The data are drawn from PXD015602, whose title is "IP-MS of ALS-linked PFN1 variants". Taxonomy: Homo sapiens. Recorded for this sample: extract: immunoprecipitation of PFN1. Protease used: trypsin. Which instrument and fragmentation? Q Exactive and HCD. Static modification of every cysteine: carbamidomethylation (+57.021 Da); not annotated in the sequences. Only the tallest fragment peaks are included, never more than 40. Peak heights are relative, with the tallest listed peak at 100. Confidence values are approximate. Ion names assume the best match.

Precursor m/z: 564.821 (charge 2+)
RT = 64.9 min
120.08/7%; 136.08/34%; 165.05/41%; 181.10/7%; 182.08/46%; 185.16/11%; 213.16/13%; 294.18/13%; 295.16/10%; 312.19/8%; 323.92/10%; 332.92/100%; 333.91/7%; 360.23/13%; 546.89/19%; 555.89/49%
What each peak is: {"182.08": "y1", "295.16": "y2", "213.16": "b2", "360.23": "b3", "185.16": "a2", "294.18": "internal PTL-H2O", "312.19": "internal PTL", "120.08": "imm(F)", "136.08": "imm(Y)"}
Sequence: VLFYPTLLY [confident, 99%]
Modifications: none; Chemical formula: C59H85N9O13; Calculated monoisotopic mass: 1127.6267 Da; Matched intensity: 40%; Cleavages seen: 4 of 8; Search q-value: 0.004; Protein match: Phosphatidylglycerophosphatase and protein-tyrosine phosphatase 1 (PTPMT1, Q8WUK0); Location: 14-22; Species: Homo sapiens; Precursor neutral mass: 1127.627 Da